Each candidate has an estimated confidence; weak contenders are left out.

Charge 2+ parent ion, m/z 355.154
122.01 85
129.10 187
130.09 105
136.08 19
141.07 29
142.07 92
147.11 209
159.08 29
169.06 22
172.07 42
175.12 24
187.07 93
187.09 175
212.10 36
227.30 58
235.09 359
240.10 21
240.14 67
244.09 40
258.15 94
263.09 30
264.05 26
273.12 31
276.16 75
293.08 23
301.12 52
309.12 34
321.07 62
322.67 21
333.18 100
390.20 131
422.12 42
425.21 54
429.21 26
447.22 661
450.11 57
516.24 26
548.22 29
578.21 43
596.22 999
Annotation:
596.22 y6
447.22 y5
235.09 a2
147.11 y1
129.10 y1-H2O
187.09 y4-NH3++
390.20 y4
130.09 y1-NH3
333.18 y3
258.15 y2-H2O
187.07 GE internal
276.16 y2
321.07 C[Methylthio]GGG internal
301.12 GGGE internal
578.21 y6-H2O
172.07 GGG internal
244.09 GGE internal
263.09 b2
159.08 GE-CO internal
429.21 y5-H2O
264.05 C[Methylthio]GG internal
169.06 GE-H2O internal
Hits:
* LC[Methylthio]GGGEK	0.99
Mods: methylthio (MMTS) blocking on C2
Chemical formula: C27H48N8O10S2
Share of listed intensity explained: 83%
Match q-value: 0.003
Termini: one end was not made by the enzyme
Residues whose order the peaks leave open: none

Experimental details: The sample under study is from Arabidopsis thaliana. The peptides result from digestion with trypsin. Instrument: Orbitrap Exploris 480, HCD.